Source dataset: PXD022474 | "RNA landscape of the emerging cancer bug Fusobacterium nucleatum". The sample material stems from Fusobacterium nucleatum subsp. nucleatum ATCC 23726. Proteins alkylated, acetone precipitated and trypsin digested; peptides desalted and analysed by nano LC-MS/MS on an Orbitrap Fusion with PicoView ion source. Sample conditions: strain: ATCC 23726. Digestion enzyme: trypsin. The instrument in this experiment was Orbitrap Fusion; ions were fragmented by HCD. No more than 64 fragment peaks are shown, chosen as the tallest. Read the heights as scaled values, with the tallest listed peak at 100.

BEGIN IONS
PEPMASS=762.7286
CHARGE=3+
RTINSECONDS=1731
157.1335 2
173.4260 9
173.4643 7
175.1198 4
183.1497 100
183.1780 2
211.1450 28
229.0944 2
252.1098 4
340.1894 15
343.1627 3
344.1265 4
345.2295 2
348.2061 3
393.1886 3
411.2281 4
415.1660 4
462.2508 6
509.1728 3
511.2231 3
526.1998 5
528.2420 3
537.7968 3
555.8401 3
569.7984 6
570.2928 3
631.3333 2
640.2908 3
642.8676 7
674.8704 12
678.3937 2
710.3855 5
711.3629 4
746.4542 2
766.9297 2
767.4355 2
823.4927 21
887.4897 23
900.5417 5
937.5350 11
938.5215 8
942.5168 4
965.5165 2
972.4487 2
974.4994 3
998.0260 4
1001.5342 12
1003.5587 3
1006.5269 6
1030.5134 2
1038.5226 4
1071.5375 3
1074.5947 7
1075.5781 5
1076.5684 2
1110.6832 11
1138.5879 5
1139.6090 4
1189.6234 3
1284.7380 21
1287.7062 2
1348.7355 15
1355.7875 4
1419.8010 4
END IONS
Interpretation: (+26)-AIEANNDLAPLHNPANLM(ox)GIR (high, 85%)
Theoretical neutral mass: 2285.1586 Da
Precursor mass error: +2.3 ppm
Cleavages seen: 11 of 20
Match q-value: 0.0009
Source protein: Acetate kinase (ackA, Q8RED7)
Species: Fusobacterium nucleatum
Observed mass: 2285.164 Da
Residues whose order the peaks leave open: A1-I2, N5-D7, P10-L11, P14-M18, G19-I20
Peak labels: 175.12 y1, 345.23 y3, 887.49 y8, 1001.53 y9, 1138.59 y10, 569.80 y10(2+), 1348.74 y12, 674.87 y12(2+), 710.39 y13(2+), 766.93 y14(2+), 1038.52 y19(2+), 211.15 b2, 340.19 b3, 411.23 b4, 937.54 y9-CH4SO, 1074.59 y10-CH4SO, 537.80 y10-CH4SO(2+), 1284.74 y12-CH4SO, 642.87 y12-CH4SO(2+), 1006.53 y19-CH4SO(2+), 183.15 a2, 229.09 int. NN, 252.11 int. HN, 343.16 int. NDL, 344.13 int. NND, 348.21 int. PLH, 462.25 int. PLHN, 767.44 y14(2+) iso1